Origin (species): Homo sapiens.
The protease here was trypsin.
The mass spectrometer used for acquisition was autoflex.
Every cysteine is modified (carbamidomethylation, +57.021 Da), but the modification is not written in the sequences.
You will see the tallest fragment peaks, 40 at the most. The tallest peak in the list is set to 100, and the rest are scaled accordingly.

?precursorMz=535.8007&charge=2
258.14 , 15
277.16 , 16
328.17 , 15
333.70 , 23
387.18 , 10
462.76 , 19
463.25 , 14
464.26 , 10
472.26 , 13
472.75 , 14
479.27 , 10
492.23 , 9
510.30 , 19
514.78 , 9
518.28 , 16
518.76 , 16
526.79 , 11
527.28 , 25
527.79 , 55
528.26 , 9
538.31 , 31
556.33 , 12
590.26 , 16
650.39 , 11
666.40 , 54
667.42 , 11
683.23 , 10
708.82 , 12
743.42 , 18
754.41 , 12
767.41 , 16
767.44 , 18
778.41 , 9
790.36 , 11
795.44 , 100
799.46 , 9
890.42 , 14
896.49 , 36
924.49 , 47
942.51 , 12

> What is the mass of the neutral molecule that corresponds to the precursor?
1069.587 Da, i.e. (m/z − 1.00728) × 2.

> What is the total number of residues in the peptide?
9 residues in total.

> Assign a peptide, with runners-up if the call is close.
NGRPLKEEK - 95%

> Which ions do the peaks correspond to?
258.14 -> y2-H2O; 328.17 -> b3; 387.18 -> y3-H2O; 462.76 -> b8 2+; 526.79 -> prec-H2O 2+; 527.28 -> prec-NH3 2+; 538.31 -> b5; 666.40 -> b6; 743.42 -> y6; 778.41 -> b7-NH3; 795.44 -> b7; 896.49 -> a8; 924.49 -> b8

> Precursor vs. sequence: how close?
Error in ppm: -1.1 (calculated m/z 535.8013).

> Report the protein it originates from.
Cell surface glycoprotein MUC18 (MCAM, P43121), residues 177 to 185.

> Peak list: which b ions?
b3, b5, b6, b7 and b8.

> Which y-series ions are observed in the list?
y6.